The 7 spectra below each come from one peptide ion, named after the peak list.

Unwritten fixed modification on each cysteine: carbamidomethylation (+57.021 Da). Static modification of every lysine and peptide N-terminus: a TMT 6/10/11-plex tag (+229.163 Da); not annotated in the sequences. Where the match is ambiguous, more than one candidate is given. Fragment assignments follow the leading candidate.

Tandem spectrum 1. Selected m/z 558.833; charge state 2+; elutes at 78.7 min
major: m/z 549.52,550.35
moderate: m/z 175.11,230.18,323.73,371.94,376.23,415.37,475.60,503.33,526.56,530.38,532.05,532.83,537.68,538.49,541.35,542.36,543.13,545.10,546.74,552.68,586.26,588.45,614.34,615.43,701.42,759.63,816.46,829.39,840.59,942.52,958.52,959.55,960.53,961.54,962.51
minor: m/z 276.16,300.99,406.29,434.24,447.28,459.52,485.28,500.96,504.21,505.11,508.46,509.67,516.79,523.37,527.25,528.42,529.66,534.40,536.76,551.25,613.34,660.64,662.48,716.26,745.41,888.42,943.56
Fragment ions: y1 175.11, y4 503.33, y6 745.41, y7 816.46, b3 485.28, b4 614.34, b5 701.42, b6 829.39, b7 942.52, p-H2O++ 549.52, y4 iso1 504.21, b4 iso1 615.43, b7 iso1 943.56
Potential peptides:
1) AALESQLR - very strong
Elemental formula: C45[13C]4H86N13[15N]O15
Matched intensity: 23%
Backbone bonds with an ion: 7 of 7
Protein: Citron Rho-interacting kinase (CIT, O14578)
Residues: 898-905
Species: Homo sapiens

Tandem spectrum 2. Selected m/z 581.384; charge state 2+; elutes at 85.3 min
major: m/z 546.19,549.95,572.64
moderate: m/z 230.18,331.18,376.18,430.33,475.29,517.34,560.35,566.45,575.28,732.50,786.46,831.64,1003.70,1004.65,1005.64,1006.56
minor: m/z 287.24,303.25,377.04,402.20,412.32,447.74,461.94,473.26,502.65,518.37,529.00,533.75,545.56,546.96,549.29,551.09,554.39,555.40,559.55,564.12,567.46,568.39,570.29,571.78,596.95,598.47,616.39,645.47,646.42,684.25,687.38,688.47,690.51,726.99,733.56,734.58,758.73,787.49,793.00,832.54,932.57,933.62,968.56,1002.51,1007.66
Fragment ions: y1 376.18, y2 475.29, y3 546.19, y4 645.47, y5 732.50, y6 831.64, b1 331.18, b2 430.33, b3 517.34, b4 616.39, b5 687.38, b6 786.46, b2-H2O 412.32, b4-H2O 598.47, a1 303.25, a2 402.20, p-H2O++ 572.64, y1 iso1 377.04, b3 iso1 518.37, y4 iso1 646.42, y5 iso1 733.56, b6 iso1 787.49, y6 iso1 832.54
Potential peptides:
1) TVSVAVK - very strong
Elemental formula: C47[13C]8H98N10[15N]2O14
Matched intensity: 50%
Backbone bonds with an ion: 6 of 6
Protein: Activated CDC42 kinase 1 (TNK2, Q07912)
Residues: 152-158
Species: Homo sapiens

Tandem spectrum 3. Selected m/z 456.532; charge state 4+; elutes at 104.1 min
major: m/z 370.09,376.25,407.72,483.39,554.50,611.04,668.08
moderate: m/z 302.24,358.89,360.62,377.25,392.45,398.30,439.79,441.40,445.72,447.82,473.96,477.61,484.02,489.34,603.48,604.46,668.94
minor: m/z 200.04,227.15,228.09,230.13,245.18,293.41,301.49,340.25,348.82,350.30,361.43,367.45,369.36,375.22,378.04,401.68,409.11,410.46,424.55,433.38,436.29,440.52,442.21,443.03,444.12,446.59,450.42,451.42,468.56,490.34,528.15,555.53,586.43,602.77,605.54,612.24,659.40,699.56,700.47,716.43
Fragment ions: y1 376.25, y2 489.34, y3 603.48, y3++ 302.24, y4++ 358.89, b3++ 441.40, b5++ 554.50, b6++ 611.04, b7++ 668.08, y2 iso1 490.34, y3 iso1 604.46
Potential peptides:
1) FKM[Oxidation]PEINIK - very strong
Elemental formula: C76[13C]12H146N15[15N]3O20S
Matched intensity: 41%
Backbone bonds with an ion: 5 of 8
Protein: Neuroblast differentiation-associated protein AHNAK (AHNAK, Q09666)
Residues: 4837-4845
Species: Homo sapiens

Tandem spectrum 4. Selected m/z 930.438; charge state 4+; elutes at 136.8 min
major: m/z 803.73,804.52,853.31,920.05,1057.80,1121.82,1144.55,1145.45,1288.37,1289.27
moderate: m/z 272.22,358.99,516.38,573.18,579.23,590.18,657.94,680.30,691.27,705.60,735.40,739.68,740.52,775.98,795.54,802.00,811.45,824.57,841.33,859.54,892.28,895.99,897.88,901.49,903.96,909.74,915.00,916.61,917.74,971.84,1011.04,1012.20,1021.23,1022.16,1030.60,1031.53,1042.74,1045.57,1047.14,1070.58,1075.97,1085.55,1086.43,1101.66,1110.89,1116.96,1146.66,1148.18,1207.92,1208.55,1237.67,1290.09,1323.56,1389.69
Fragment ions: y2 272.22, y4 579.23, y5 680.30, y7 824.57, y18++ 895.99, y20++ 1011.04, y21++ 1075.97, y26++ 1288.37, b4 590.18, b5 691.27, b7 859.54, b9 1031.53, b10 1144.55, b21++ 1085.55, b10 iso1 1145.45
Potential peptides:
1) SEGSTPADGLPGEAAEDDLAGAPALSQASSGTCFPR - strong
Elemental formula: C152[13C]4H245N42[15N]O60S
Matched intensity: 27%
Backbone bonds with an ion: 13 of 35
Protein: SURP and G-patch domain-containing protein 2 (SUGP2, Q8IX01)
Residues: 915-950
Species: Homo sapiens

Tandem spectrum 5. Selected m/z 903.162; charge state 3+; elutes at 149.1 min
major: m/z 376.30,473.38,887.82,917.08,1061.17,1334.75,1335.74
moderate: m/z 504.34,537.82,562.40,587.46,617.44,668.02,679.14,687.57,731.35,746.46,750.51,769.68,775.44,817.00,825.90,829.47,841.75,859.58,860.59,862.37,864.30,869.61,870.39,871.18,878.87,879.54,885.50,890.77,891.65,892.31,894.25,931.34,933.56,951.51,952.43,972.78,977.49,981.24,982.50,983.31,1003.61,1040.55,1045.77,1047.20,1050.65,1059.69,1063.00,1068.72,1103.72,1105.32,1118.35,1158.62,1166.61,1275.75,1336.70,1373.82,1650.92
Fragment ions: y1 376.30, y2 473.38, y3 587.46, y4 750.51, y6 951.51, y7 1050.65, y10 1373.82, y10++ 687.57, b6 862.37, b7 977.49, b8++ 537.82, b10 1334.75, b10++ 668.02, b13++ 829.47, b14++ 878.87, b17++ 1061.17, b18++ 1118.35, b19++ 1166.61, y6-H2O 933.56, b5-H2O 731.35, y6 iso1 952.43, b10 iso1 1335.74
Potential peptides:
1) EGFDALDPFIPILVSNYNPK - very strong
Elemental formula: C122[13C]8H197N25[15N]2O35
Matched intensity: 45%
Backbone bonds with an ion: 10 of 19
Protein: Small ribosomal subunit protein mS29 (DAP3, P51398)
Residues: 332-351
Species: Homo sapiens

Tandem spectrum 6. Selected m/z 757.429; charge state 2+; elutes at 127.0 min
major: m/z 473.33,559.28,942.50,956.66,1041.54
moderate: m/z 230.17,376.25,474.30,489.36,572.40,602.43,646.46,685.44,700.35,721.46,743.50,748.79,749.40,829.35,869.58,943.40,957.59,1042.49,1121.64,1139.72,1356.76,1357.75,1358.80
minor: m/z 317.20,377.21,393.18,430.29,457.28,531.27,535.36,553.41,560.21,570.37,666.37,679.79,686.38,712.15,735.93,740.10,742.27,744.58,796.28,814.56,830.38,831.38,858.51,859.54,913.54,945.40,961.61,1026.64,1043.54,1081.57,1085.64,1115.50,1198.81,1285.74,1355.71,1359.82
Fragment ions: y1 376.25, y2 473.33, y3 572.40, y4 685.44, y5 814.56, y6 961.61, y7 1121.64, b1 393.18, b2 553.41, b3 700.35, b4 829.35, b5 942.50, b6 1041.54, b2-H2O 535.36, p-NH3++ 749.40, y1 iso1 377.21, y2 iso1 474.30, y4 iso1 686.38, b4 iso1 830.38, b5 iso1 943.40, b6 iso1 1042.49
Potential peptides:
1) YCFEIVPK - very strong
Elemental formula: C66[13C]8H114N12[15N]2O17S
Matched intensity: 47%
Backbone bonds with an ion: 7 of 7
Protein: Receptor-type tyrosine-protein phosphatase eta (PTPRJ, Q12913)
Residues: 515-522
Species: Homo sapiens

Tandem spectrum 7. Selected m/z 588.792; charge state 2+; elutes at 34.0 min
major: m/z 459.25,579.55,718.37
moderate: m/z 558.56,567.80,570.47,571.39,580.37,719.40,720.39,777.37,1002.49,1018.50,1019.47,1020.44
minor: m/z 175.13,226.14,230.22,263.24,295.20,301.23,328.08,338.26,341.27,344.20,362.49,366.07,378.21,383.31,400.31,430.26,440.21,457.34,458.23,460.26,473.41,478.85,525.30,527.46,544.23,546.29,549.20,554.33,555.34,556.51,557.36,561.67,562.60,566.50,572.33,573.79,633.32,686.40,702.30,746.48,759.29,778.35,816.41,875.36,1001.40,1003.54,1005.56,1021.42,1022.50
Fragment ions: y1 175.13, y3 400.31, y4 457.34, y5 544.23, y7 718.37, b2 344.20, b3 459.25, b4 546.29, b5 633.32, b6 720.39, b7 777.37, b9 1002.49, y3-NH3 383.31, y4-NH3 440.21, y8-NH3 816.41, b6-H2O 702.30, b7-H2O 759.29, p-H2O++ 579.55, b3 iso1 460.26, y7 iso1 719.40, b7 iso1 778.35, b9 iso1 1003.54
Potential peptides:
1) GGDSSSGPQR - very strong
Elemental formula: C43[13C]4H78N15[15N]O19
Matched intensity: 52%
Backbone bonds with an ion: 7 of 9
Protein: Vacuolar ATPase assembly protein VMA12 (VMA12, Q8N511)
Residues: 44-53
Species: Homo sapiens

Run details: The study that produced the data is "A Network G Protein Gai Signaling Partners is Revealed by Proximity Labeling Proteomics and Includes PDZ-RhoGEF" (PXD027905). Sample organism: Homo sapiens. Digestion enzyme: trypsin. Instrument: Orbitrap Fusion; fragmentation: CID. Fragments were measured at unit resolution, so match them within 0.5 m/z.